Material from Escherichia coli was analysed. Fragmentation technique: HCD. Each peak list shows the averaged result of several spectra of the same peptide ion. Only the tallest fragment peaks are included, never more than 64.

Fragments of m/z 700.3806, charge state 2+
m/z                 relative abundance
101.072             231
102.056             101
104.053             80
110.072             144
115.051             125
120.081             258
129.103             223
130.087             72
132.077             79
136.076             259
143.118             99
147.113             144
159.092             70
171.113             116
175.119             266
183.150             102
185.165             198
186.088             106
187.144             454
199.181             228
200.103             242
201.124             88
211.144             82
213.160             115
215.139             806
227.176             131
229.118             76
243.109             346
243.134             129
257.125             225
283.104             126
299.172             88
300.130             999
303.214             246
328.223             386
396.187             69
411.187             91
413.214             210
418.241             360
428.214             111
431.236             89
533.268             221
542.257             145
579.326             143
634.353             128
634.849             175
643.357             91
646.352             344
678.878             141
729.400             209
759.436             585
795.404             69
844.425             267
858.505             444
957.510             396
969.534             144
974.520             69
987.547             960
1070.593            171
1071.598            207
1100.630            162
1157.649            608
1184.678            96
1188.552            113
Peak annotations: y1 at 147.11; y2 at 303.21; y3 at 418.24; y4 at 533.27; y5 at 646.35; y6 at 759.44; y7 at 858.51; y8 at 987.55; y9 at 1100.63; y10 at 1157.65; y10²⁺ at 579.33; y11²⁺ at 643.36; b1 at 115.05; b2 at 243.11; b3 at 300.13; b4 at 413.21; b5 at 542.26; y1-H2O at 129.10; y1-NH3 at 130.09; y8-H2O at 969.53; y11-H2O²⁺ at 634.35; y11-NH3²⁺ at 634.85; b3-NH3 at 283.10; b4-NH3 at 396.19; GI-CO internal at 143.12; GI internal at 171.11; VL-CO internal at 185.17; QG internal at 186.09; LL-CO internal at 199.18; EV-CO internal at 201.12; VL internal at 213.16; IE-CO internal at 215.14; LL internal at 227.18; EV internal at 229.12; IE internal at 243.13; QGI internal at 299.17; QGIE internal at 428.21; Imm-Q at 101.07; Imm-E at 102.06
Leading candidate: (+43.01)-AQGIEVLLDDRK
Estimated probability: 99%
Molecular formula: C59H102N18O21
Share of listed intensity explained: 68%
Cleavages seen: 11 of 11
Species: Escherichia coli